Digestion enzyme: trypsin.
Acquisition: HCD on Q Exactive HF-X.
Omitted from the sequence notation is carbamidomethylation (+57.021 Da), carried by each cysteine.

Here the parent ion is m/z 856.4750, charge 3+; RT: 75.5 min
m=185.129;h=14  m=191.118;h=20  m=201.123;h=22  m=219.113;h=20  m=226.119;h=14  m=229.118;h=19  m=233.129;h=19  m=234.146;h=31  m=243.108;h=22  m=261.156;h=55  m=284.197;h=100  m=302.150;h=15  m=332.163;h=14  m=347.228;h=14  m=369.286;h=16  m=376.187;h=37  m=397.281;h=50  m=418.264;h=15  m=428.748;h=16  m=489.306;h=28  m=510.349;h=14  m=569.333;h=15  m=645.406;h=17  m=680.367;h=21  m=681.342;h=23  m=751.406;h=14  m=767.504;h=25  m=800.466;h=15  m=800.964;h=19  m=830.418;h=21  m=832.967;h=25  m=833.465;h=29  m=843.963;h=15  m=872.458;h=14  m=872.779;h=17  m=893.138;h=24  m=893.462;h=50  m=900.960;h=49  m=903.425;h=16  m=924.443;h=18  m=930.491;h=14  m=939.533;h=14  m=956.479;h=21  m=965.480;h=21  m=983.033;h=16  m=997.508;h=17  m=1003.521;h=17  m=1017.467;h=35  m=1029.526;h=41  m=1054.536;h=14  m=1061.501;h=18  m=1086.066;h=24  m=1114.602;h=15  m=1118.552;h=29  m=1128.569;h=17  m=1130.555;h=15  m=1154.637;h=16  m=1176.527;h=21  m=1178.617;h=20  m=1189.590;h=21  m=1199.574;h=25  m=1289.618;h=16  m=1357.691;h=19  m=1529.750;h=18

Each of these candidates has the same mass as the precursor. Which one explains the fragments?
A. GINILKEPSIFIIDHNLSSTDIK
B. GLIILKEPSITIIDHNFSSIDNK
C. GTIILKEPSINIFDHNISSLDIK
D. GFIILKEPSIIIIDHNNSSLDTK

The answer is B.

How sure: 0.99
Peak annotations: 284.197 (b3); 261.156 (y2); 397.281 (b4); 900.960 (y16(2+)); 1029.526 (y18(2+)); 376.187 (y3); 767.504 (b7); 1086.066 (y19(2+)); 965.480 (y17(2+)); 1176.527 (y10); 956.479 (y17-18(2+)); 924.443 (y8); 1061.501 (y9); 369.286 (a4); 1289.618 (y11)